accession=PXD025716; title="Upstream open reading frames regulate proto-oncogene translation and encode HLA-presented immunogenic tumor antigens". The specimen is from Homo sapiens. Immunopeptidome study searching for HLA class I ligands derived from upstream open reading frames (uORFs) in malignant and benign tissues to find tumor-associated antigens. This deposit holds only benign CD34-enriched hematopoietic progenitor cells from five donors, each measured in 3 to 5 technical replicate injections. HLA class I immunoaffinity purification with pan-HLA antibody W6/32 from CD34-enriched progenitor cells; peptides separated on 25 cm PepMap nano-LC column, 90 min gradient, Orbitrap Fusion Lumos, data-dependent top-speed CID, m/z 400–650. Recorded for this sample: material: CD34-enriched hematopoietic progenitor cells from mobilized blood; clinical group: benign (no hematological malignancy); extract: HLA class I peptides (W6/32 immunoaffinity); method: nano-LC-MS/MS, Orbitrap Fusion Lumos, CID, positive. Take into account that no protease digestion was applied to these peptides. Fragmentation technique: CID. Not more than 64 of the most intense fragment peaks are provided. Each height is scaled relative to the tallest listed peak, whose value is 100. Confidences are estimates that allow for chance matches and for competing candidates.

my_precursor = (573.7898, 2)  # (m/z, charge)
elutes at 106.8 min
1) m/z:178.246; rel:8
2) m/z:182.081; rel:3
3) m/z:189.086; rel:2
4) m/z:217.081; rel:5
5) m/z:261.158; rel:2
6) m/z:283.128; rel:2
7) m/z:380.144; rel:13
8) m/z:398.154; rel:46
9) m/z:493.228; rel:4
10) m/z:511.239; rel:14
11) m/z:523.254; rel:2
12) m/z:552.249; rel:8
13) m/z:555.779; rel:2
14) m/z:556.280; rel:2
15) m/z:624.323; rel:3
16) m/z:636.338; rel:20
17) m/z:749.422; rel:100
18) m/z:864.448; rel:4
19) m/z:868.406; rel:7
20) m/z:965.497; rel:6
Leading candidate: FIDFLIDTY
Probability correct: 99%
Also possible: none in contention
Modifications: none
Molecular formula: C57H79N9O16
Precursor mass error: +0.5 ppm
Explained intensity: 92%
Bond coverage: 6 of 8
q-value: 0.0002
Measured neutral mass: 1145.565 Da
Fragment matches:
| m/z | ion |
|---|---|
| 182.08 | y1 |
| 189.09 | DT-CO internal |
| 217.08 | DT internal |
| 261.16 | b2 |
| 283.13 | y2 |
| 380.14 | y3-H2O |
| 398.15 | y3 |
| 493.23 | y4-H2O |
| 511.24 | y4 |
| 523.25 | b4 |
| 624.32 | y5 |
| 636.34 | b5 |
| 749.42 | b6 |
| 864.45 | b7 |
| 868.41 | y7-H2O |
| 965.50 | b8 |